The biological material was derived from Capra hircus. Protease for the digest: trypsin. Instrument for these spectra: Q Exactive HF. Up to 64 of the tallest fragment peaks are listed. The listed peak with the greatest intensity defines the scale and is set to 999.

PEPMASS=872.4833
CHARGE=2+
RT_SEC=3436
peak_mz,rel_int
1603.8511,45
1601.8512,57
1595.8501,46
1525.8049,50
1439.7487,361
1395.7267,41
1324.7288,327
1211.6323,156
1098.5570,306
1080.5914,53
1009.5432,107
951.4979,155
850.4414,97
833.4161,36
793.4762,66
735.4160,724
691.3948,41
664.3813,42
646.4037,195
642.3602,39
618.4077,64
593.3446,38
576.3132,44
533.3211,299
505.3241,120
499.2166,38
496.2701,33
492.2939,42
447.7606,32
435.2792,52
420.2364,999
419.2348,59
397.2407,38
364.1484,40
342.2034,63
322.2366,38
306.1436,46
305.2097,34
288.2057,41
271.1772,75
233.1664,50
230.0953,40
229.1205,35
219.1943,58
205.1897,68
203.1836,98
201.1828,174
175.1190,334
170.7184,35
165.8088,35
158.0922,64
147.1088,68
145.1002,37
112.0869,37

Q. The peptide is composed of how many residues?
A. It has 13 residues.

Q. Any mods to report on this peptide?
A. Yes, an iTRAQ 8-plex tag on the N-terminus.

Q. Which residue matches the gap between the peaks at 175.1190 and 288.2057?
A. The interval measures 113.0867 and matches leucine or isoleucine (L/I), residue mass 113.0841.

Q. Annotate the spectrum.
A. imm. R-NH3 = 112.0869; y(1)-NH3 = 158.0922; y(1) = 175.1190; y(2)-NH3 = 271.1772; y(2) = 288.2057; TGF internal = 306.1436; FTD internal = 364.1484; b(1) = 420.2364; y(3) = 435.2792; y(4) = 492.2939; a(2) = 505.3241; b(2) = 533.3211; y(5)-NH3 = 576.3132; y(5) = 593.3446; a(3) = 618.4077; b(3) = 646.4037; y(6) = 664.3813; y(7) = 735.4160; b(4) = 793.4762; y(8)-NH3 = 833.4161; y(8) = 850.4414; y(9) = 951.4979; b(6) = 1009.5432; b(7) = 1080.5914; y(10) = 1098.5570; y(11) = 1211.6323; y(12) = 1324.7288

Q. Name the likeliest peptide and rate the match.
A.
#1 [+304.2054]-DLLFTDAATGFLR (confidence 0.99)

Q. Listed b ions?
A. b1, b2, b3, b4, b6 and b7.

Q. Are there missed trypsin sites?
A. No.